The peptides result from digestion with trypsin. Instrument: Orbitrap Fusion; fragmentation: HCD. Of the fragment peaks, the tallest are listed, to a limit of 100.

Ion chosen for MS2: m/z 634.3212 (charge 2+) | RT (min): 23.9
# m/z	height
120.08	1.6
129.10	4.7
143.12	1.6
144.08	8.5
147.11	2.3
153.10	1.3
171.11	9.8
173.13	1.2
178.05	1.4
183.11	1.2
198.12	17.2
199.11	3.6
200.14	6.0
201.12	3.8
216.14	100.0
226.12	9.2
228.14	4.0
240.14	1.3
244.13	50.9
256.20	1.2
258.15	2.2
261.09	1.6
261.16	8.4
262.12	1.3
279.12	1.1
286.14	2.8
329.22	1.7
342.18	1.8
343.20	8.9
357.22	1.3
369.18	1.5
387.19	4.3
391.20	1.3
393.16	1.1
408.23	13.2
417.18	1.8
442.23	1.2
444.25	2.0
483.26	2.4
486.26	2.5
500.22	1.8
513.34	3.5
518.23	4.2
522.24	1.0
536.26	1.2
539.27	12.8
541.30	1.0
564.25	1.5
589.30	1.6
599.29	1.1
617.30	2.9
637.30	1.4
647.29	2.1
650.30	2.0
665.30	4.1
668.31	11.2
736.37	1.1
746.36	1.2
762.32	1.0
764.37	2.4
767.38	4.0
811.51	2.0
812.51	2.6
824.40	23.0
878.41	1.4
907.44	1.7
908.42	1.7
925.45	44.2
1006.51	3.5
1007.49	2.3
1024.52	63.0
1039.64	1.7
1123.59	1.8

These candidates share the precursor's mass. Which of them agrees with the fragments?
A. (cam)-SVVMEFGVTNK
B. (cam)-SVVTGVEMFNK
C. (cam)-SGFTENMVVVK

(cam)-SVVTGVEMFNK, labeled B.

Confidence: 0.85
Peak annotations: 216.14 (a2) | 1024.52 (y9) | 244.13 (b2) | 925.45 (y8) | 824.40 (y7) | 408.23 (y3) | 539.27 (y4) | 668.31 (y5) | 226.12 (b2-H2O) | 343.20 (b3) | 261.16 (y2) | 129.10 (y1-H2O) | 387.19 (int. TGVE) | 767.38 (y6) | 201.12 (int. VT) | 1006.51 (y9-H2O) | 286.14 (int. GVE) | 483.26 (b5-H2O) | 147.11 (y1) | 1007.49 (b9) | 258.15 (int. VTG) | 650.30 (y5-H2O) | 444.25 (b4) | 417.18 (int. GVEM) | 1123.59 (y10) | 907.44 (y8-H2O) | 908.42 (y8-NH3) | 120.08 (immonium F) | 261.09 (int. EM) | 357.22 (int. VVTG) | 391.20 (y3-NH3) | 240.14 (int. VTG-H2O) | 262.12 (int. FN) | 173.13 (int. VT-CO) | 183.11 (int. VT-H2O) | 393.16 (int. MFN) | 279.12 (int. MF) | 522.24 (y4-NH3)